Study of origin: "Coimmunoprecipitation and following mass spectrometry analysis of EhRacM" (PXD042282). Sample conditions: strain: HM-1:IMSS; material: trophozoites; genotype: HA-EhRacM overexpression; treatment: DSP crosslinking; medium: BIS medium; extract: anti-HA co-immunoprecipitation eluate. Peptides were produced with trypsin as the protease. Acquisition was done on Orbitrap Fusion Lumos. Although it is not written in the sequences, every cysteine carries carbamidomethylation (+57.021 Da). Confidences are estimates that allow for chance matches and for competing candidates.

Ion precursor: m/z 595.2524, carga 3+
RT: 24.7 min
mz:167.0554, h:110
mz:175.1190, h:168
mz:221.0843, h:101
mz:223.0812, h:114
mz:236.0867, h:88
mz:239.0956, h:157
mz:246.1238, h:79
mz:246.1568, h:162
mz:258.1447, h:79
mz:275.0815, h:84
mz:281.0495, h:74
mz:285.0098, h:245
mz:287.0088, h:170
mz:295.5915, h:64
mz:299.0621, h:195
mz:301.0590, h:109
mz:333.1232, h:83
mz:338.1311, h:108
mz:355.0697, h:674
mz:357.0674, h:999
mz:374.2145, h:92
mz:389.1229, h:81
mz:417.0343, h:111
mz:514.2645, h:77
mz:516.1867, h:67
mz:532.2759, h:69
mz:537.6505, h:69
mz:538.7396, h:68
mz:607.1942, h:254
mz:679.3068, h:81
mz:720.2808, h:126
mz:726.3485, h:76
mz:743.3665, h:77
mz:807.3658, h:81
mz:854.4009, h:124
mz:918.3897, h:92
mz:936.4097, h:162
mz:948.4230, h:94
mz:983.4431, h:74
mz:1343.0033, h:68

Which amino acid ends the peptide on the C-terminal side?
Lysine (K).

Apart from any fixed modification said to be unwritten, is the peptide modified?
Yes: oxidation on M2 and oxidation on M10.

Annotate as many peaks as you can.
258.1447 y2-NH3
333.1232 b3
514.2645 y4-H2O
532.2759 y4
607.1942 b5
679.3068 y5
720.2808 b6
743.3665 y6-CH4SO
807.3658 y6
918.3897 y7-H2O
936.4097 y7

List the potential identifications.
1) AM(+15.99)NCNLQEQM(+15.99)EQQK (0.99)

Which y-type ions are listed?
y4, y5, y6 and y7.

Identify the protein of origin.
Actinin-like protein, putative (EHI_155290, C4LW82), residues 287 to 300; the same sequence is also encoded elsewhere (other genes: 1).

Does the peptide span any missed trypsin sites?
None were missed.